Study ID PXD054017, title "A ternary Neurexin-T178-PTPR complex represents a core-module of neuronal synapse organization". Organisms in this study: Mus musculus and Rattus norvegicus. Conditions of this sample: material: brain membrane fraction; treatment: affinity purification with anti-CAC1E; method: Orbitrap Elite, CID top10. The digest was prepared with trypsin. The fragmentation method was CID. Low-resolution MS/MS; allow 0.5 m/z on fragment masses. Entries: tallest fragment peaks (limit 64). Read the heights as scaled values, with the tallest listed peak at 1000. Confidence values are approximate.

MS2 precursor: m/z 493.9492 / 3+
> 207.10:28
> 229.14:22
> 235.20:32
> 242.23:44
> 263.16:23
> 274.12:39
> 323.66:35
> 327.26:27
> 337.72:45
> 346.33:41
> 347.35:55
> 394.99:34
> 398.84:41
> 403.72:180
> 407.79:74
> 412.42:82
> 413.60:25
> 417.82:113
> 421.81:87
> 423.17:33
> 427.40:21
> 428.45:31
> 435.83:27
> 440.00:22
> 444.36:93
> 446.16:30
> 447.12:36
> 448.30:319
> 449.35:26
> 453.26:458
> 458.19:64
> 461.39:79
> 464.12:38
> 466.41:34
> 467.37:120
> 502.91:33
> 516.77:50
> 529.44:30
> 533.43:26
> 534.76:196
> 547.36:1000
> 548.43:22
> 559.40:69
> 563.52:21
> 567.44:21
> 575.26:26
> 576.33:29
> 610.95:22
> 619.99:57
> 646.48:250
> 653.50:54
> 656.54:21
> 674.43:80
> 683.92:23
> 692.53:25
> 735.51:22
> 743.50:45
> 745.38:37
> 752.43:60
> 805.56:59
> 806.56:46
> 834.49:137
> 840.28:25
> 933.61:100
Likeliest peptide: LKAVFDC[Carbamidomethyl]VVTSLK (high)
Chemical formula: C67H114N16O19S | Mass error: +6.1 ppm | Share of listed intensity explained: 60% | Measured neutral mass: 1478.826 Da | Order not shown by the fragments: A3-V4, S11-K13
Annotated peaks: y5 (547.36) | y4 (448.30) | y6 (646.48) | y9++ (534.76) | y7++ (403.72) | b7 (834.49) | b8++ (467.37) | b7++ (417.82) | b8 (933.61) | b4 (412.42) | b6 (674.43) | y8++ (461.39) | b5 (559.40) | y11++ (619.99) | y3 (347.35) | b6++ (337.72) | y5-H2O (529.44) | y4 13C (449.35) | b4 13C (413.60) | y12++ (683.92) | y5 13C (548.43) | b10++ (567.44)